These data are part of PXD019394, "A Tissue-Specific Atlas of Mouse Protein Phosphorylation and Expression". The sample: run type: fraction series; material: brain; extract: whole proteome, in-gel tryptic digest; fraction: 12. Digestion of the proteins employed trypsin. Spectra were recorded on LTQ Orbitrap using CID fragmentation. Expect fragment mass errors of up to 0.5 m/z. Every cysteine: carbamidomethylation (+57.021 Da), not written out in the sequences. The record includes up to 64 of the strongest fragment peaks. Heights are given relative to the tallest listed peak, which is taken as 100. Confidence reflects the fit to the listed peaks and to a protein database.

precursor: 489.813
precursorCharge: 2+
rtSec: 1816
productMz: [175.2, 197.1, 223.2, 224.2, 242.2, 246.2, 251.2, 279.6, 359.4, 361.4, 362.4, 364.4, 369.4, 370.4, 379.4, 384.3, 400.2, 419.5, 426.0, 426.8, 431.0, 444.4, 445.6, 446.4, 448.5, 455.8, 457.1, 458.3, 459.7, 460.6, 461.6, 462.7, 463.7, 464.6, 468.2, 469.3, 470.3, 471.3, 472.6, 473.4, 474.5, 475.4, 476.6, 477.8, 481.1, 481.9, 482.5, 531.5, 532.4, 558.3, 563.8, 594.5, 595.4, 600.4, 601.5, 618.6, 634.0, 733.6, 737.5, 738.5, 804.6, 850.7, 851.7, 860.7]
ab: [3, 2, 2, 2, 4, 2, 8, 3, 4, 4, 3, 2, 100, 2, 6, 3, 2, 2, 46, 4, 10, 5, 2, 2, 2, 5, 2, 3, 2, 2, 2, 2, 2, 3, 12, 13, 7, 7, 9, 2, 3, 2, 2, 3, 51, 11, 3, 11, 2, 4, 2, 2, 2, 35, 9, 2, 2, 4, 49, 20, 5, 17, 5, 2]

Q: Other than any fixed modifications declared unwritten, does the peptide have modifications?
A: No reportable modification.

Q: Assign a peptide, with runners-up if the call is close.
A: KIHLQIAR (prob. 99%)

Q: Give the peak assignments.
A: y(6)++ at 369.4; prec-H2O++ at 481.1; y(6) at 737.5; y(7)++ at 426.0; y(5) at 600.4; y(6) isotope at 738.5; y(7) at 850.7; y(4)-H2O at 469.3; y(5) isotope at 601.5; b(3) at 379.4; y(7) isotope at 851.7; b(7) at 804.6; b(3)-H2O at 361.4; b(2) at 242.2; b(6) at 733.6; y(3) at 359.4; b(4)-H2O at 474.5; y(1) at 175.2; b(2)-H2O at 224.2; y(2) at 246.2

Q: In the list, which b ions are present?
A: b2, b3, b6 and b7.

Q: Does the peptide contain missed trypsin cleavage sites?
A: Cleavage did not occur after K1; the total is 1.

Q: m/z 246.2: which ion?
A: That peak, m/z 246.2, is y(2): the last 2 residues (AR), charge 1+.